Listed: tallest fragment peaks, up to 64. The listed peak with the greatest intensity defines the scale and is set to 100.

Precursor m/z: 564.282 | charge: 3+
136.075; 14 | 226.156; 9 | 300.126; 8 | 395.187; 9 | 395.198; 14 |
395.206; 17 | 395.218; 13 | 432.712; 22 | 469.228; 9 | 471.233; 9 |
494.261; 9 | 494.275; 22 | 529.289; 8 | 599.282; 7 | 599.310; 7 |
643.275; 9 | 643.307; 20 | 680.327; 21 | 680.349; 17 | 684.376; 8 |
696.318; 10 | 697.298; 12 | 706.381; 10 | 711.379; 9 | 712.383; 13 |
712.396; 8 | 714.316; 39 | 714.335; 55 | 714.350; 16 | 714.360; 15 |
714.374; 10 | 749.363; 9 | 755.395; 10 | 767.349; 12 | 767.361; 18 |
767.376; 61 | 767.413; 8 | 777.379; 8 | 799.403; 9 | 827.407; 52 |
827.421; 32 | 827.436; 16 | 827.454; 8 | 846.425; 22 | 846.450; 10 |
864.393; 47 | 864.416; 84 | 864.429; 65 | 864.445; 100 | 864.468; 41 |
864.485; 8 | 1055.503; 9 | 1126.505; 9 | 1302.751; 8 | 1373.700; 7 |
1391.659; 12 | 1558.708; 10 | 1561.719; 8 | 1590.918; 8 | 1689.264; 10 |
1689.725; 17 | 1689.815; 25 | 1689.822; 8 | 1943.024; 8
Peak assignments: y3 at 395.206, y4 at 494.275, y6 at 680.327, y7 at 767.361, y8 at 864.416, y8++ at 432.712, b6 at 643.275, b7 at 714.316, b8 at 827.407, b11 at 1126.505, b12++ at 599.282, y7-H2O at 749.363, y8-H2O at 846.425, y15-NH3 at 1558.708, b7-H2O at 696.318, b7-NH3 at 697.298, a8 at 799.403, int. PKMN at 471.233, imm(Y) at 136.075
Hits: {"DPKMNGALPSDAVGYR": "99%"}
Modifications: none
Theoretical neutral mass: 1689.8145 Da
Cleavages seen: 8 of 15
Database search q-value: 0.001
Protein match: Sodium-coupled neutral amino acid transporter 5 (SLC38A5, Q8WUX1)
Residues: 5-20
Taxon: Homo sapiens
Neutral mass: 1689.824 Da
Residues whose order the peaks leave open: D1-G6, G14-R16

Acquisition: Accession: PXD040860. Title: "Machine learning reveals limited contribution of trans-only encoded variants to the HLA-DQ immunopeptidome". This sample is of Homo sapiens origin. Sample details: run type: fraction series; strain: IHW09013; material: HLA-homozygous B lymphoblastoid cells; medium: RPMI with 15% fetal bovine serum and sodium pyruvate; extract: HLA-DQ-bound peptides (SPVL3 antibody affinity eluate); fraction: RP-HPLC fraction 19. Digestion enzyme: none used. What were the spectra measured on? TripleTOF 5600.